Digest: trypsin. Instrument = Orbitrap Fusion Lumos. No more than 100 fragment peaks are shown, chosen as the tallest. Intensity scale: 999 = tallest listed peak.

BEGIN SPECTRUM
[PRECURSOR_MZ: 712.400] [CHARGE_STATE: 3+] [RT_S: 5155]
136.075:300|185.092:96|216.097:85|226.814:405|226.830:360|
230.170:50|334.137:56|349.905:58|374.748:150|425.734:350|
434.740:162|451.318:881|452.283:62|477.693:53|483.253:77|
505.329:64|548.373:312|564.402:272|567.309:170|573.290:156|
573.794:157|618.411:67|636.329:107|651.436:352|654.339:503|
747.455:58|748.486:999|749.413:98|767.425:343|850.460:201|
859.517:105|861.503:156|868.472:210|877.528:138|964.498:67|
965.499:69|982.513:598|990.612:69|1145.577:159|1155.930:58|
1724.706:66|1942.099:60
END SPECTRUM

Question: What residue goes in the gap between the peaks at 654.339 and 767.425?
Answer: gap=113.086; residue=leucine or isoleucine (L/I); residue mass=113.084

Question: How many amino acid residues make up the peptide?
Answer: 13 residues in total.

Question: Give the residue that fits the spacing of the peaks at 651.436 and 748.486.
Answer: A difference of 97.050 is observed; it matches proline (P), residue mass 97.053.

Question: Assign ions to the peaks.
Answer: {"451.318": "y1 +K(tmtpro)", "564.402": "y2 +I", "651.436": "y3 +S", "748.486": "y4 +P", "374.748": "y4++", "877.528": "y5 +E", "990.612": "y6 +L", "452.283": "b1 +(tmtpro)-F", "567.309": "b2 +D", "654.339": "b3 +S", "767.425": "b4 +I", "868.472": "b5 +T", "982.513": "b6 +N", "1145.577": "b7 +Y", "859.517": "y5-H2O", "636.329": "b3-H2O", "749.413": "b4-H2O", "850.460": "b5-H2O", "964.498": "b6-H2O", "185.092": "internal-PS", "216.097": "internal-TN", "136.075": "imm. Y", "965.499": "b6-H2O iso1"}

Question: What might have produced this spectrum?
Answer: (tmtpro)-FDSITNYLEPSIK(tmtpro)
Probability: 99%
Alternatives: n/a